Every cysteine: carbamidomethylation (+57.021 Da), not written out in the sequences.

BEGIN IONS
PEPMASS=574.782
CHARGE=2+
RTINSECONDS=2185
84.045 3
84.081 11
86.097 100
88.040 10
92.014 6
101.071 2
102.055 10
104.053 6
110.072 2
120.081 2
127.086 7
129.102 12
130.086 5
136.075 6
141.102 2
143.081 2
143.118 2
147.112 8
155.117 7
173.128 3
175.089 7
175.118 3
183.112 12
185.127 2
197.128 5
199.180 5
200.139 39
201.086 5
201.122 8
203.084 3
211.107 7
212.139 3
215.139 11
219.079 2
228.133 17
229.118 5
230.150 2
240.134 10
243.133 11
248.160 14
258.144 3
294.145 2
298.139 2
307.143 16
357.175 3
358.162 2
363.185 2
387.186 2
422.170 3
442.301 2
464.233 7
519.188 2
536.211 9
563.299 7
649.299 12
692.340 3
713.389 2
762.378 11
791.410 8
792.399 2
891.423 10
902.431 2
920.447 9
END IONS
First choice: GSIEIINDCK (confidence 99%)
Modified residues: only the fixed ones; Molecular formula: C47H81N13O18S; Theoretical neutral mass: 1147.5543 Da; Share of listed intensity explained: 48%; From protein: 60S acidic ribosomal protein P0 (PANT1444_LOCUS3952, A0A7S0E6J0); Residues: 149-158; Taxon: Phaeocystis antarctica; Observed mass: 1147.549 Da; Residues the ladder does not order: G1-I3
Interpreted peaks: 147.112 = y1+, 307.143 = y2+, 422.170 = y3+, 536.211 = y4+, 649.299 = y5+, 762.378 = y6+, 891.423 = y7+, 258.144 = b3+, 387.186 = b4+, 129.102 = y1-H2O+, 130.086 = y1-NH3+, 519.188 = y4-NH3+, 240.134 = b3-H2O+, 230.150 = a3+, 84.045 = Imm-E-H2O, 84.081 = Imm-K-NH3, 86.097 = Imm-L/I, 88.040 = Imm-D, 102.055 = Imm-E
Probable co-eluting peptide: NLEVEVTDTK [z=2] - 228.133 = b2+, 248.160 = y2+, 357.175 = b3+, 363.185 = y3+, 464.233 = y4+, 563.299 = y5+, 692.340 = y6+, 791.410 = y7+

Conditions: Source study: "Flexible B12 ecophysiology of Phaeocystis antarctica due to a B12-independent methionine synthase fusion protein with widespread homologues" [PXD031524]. The biological material was derived from Phaeocystis antarctica. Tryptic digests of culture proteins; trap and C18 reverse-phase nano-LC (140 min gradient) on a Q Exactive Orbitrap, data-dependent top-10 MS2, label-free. Enzyme used for proteolysis: trypsin. Data acquired on Q Exactive.